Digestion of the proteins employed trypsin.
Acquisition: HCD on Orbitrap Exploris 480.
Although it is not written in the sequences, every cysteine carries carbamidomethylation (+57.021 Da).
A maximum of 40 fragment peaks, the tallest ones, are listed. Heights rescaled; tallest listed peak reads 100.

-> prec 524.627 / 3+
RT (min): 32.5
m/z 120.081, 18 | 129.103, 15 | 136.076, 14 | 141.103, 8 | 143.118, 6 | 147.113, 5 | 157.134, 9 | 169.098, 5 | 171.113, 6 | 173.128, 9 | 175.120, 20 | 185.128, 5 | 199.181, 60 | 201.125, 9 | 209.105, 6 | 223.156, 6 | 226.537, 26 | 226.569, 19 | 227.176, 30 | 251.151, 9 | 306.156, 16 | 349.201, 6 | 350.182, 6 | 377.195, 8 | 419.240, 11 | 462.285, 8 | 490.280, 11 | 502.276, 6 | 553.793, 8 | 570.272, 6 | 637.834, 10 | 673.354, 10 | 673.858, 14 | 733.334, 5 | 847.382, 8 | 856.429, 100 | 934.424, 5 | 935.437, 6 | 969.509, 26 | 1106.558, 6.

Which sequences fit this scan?
LLAPAHLPQEQAQR
Probability: 0.99

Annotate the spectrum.
856.429  y7
199.181  a2
227.176  b2
969.509  y8
175.120  y1
306.156  int. PAH
673.858  y12^2+ iso1
419.240  int. PAHL
673.354  y12^2+
637.834  y11^2+
251.151  int. HL
157.134  int. LA-28
377.195  int. APAH
141.103  int. AP-28
462.285  b9-18^2+
553.793  y9^2+
1106.558  y9
502.276  y4
209.105  int. AH
223.156  int. HL-28
185.128  int. LA
169.098  int. AP

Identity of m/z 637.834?
m/z 637.834 is identified as y11^2+, representing the last 11 residues (PAHLPQEQAQR), charge 2+.

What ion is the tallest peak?
At m/z 856.429 the ion is y7, which denotes the last 7 residues (PQEQAQR), charge 1+.